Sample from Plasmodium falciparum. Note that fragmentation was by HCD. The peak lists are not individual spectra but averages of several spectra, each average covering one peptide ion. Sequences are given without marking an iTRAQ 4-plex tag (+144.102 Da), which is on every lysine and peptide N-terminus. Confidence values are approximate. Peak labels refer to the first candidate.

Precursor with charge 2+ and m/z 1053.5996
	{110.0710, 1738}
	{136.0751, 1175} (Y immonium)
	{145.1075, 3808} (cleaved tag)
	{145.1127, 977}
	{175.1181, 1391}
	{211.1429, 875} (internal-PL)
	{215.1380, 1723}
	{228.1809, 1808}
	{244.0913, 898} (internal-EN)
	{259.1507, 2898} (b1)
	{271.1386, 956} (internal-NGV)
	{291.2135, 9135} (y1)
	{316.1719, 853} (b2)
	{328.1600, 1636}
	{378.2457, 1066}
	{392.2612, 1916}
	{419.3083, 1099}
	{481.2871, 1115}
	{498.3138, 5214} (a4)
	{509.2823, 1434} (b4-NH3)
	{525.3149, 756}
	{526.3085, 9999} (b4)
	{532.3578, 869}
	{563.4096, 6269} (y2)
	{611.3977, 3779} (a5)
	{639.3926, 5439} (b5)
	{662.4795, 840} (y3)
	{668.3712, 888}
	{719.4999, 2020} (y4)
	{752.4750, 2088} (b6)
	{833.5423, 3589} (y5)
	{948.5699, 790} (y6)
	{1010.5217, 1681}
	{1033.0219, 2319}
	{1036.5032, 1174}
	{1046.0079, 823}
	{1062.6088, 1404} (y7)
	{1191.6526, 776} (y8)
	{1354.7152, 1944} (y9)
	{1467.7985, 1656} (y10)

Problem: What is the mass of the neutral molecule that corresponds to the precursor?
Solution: That works out to 2105.185 Da: (m/z − 1.00728) × 2.

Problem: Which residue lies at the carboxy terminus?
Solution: Lysine, i.e. K.

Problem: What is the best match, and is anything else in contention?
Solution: NGPLIIYENDNGVKK (confidence 0.99)

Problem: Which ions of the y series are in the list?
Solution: y1, y2, y3, y4, y5, y6, y7, y8, y9 and y10.